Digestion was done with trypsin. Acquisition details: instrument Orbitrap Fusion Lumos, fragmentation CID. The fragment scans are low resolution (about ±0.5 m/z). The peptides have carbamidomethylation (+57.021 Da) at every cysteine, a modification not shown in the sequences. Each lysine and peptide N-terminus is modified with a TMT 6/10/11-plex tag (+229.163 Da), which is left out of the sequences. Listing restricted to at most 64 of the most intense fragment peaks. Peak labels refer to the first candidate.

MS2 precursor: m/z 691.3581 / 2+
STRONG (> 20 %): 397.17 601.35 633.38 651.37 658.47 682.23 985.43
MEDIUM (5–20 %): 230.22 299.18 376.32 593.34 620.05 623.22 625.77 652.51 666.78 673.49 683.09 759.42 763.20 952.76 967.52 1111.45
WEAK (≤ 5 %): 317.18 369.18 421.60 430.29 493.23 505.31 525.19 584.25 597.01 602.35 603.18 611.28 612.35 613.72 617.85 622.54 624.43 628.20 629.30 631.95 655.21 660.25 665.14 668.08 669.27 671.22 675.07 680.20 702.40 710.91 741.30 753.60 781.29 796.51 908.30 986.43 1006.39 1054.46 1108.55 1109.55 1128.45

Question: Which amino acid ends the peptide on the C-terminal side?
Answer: Lysine, i.e. K.

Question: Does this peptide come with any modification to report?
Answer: Yes; phosphorylation on S1.

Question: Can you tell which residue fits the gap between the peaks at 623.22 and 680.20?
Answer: The gap comes to 56.98. The residue that fits is glycine (G), residue mass 57.02.

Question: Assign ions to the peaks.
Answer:
376.32 → y1+
601.35 → y3+
759.42 → y5+
985.43 → y7+
397.17 → b1+
623.22 → b3+
680.20 → b4+
781.29 → b5+
1006.39 → b7+
967.52 → y7-H2O+
525.19 → b3-H3PO4+
763.20 → b5-H2O+
682.23 → prec-H2O++
602.35 → y3+ isotope
986.43 → y7+ isotope

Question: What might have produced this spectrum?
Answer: S(ph)PEGTPQK (confidence 99%)

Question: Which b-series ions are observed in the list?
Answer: b1, b3, b4, b5 and b7.